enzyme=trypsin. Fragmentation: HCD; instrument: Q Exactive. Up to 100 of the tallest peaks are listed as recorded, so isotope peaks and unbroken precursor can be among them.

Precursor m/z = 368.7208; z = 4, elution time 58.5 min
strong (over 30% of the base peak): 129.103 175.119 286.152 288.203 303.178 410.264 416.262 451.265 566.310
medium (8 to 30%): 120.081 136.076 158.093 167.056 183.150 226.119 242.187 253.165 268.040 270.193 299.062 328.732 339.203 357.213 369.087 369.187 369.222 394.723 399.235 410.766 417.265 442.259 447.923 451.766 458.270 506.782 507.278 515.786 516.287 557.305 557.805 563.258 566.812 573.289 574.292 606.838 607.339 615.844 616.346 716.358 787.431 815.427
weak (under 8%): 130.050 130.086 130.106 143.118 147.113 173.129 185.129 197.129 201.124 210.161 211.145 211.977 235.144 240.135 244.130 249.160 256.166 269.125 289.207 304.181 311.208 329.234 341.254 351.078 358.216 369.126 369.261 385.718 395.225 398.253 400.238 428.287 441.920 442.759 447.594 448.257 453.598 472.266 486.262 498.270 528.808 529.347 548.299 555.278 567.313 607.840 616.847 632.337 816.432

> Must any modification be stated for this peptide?
None to report.

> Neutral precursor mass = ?
It comes to 1470.854 Da, via (m/z − 1.00728) × 4.

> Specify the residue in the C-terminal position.
Arginine, written R.

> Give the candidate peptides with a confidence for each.
LKVTELRSELQR - 99%

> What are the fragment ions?
y1-NH3 158.093
internal VT-CO 173.129
y1 175.119
internal VT 201.124
b2 242.187
internal LR 270.193
y2-NH3 286.152
y2 303.178
y2 isotope 304.181
b3 341.254
y6-H2O 2+ 385.718
y6 2+ 394.723
y6 2+ isotope 395.225
y3-H2O 398.253
y3-NH3 399.235
y3-NH3 isotope 400.238
y3 416.262
y3 isotope 417.265
y7-H2O 2+ 442.259
y7-H2O 2+ isotope 442.759
y7 2+ 451.265
y7 2+ isotope 451.766
y11 3+ 453.598
y8-H2O 2+ 506.782
y8-H2O 2+ isotope 507.278
y8 2+ 515.786
y8 2+ isotope 516.287
b9 2+ 528.808
y9-H2O 2+ 557.305
y9-H2O 2+ isotope 557.805
y9 2+ 566.310
y9 2+ isotope 566.812
y9 2+ 2nd isotope 567.313
y10-H2O 2+ 606.838
y10-H2O 2+ isotope 607.339
y10-H2O 2+ 2nd isotope 607.840
y10 2+ 615.844
y10 2+ isotope 616.346
y10 2+ 2nd isotope 616.847
y5 632.337

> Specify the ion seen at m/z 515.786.
The m/z 515.786 peak is y8 2+, meaning the last 8 residues (ELRSELQR), charge 2+.

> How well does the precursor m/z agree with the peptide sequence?
That is an error of +1.5 ppm, since the calculated m/z is 368.7202.